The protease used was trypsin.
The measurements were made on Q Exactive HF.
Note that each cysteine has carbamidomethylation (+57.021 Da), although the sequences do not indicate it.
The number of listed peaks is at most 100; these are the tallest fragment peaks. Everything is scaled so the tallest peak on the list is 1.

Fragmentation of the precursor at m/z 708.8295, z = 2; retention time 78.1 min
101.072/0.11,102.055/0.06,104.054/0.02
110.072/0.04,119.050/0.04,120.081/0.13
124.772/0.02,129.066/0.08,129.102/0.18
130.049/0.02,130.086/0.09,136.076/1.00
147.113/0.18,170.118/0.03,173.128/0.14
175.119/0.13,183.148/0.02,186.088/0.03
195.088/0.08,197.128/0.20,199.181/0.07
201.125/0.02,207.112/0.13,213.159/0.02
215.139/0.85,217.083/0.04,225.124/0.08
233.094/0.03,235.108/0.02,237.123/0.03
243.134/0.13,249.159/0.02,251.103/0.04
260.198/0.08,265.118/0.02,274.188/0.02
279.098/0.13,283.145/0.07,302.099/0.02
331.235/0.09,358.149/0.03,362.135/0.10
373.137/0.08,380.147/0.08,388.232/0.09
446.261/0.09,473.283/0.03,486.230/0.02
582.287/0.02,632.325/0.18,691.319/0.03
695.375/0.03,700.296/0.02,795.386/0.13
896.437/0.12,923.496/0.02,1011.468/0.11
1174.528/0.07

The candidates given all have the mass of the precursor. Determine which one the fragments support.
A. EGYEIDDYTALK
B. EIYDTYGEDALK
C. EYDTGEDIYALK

It's B: EIYDTYGEDALK.

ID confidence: 99%
Annotation:
102.055: a1
129.102: y1-H2O
130.086: y1-NH3
136.076: Y immonium
147.113: y1
215.139: a2
217.083: DT internal
225.124: b2-H2O
237.123: TY-CO internal
243.134: b2
251.103: YD-CO internal
260.198: y2
265.118: TY internal
279.098: YD internal
302.099: GED internal
331.235: y3
362.135: YDT-H2O internal
373.137: GEDA internal
380.147: YDT internal
446.261: y4
632.325: y6
795.386: y7
896.437: y8
1011.468: y9
1174.528: y10